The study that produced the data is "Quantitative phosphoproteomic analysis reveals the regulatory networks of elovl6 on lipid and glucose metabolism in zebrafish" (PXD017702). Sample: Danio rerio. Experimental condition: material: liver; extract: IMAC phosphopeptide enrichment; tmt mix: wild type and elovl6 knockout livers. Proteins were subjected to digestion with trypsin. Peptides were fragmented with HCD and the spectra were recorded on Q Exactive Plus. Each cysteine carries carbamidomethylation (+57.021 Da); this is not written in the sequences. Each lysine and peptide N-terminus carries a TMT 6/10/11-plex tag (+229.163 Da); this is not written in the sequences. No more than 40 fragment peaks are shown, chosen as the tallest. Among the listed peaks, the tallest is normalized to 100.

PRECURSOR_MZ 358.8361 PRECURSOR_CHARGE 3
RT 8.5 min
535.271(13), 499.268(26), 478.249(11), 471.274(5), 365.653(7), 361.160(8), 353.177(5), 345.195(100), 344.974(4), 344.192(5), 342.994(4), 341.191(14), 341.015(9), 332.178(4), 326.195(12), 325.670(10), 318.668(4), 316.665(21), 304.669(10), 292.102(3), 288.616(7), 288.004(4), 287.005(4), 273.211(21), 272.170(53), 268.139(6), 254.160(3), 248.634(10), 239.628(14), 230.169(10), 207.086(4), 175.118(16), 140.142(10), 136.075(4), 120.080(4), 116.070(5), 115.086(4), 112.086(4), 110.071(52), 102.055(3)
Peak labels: 345.195 (b1) | 272.170 (y2) | 110.071 (imm H) | 499.268 (b3) | 316.665 (y6-H3PO4^2) | 175.118 (y1) | 239.628 (y4-H3PO4^2) | 341.191 (y3-H3PO4) | 535.271 (y5-H3PO4) | 478.249 (y4-H3PO4) | 230.169 (intact tag) | 288.616 (y4^2) | 365.653 (y6^2) | 268.139 (y5-H3PO4^2) | 353.177 (b5-H3PO4^2) | 471.274 (a3) | 112.086 (imm R-NH3) | 318.668 (b4^2) | 254.160 (y2-H2O)
Match: DPGHS[Phospho]PR
Confidence in the match: 99%
PTMs: phosphorylation on S5
Formula: C39[13C]4H69N13[15N]O16P
Error: +0.6 ppm
Explained intensity: 72%
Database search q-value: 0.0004
Organism: Danio rerio
Precursor neutral mass: 1073.486 Da
Residues the ladder does not order: P2-G3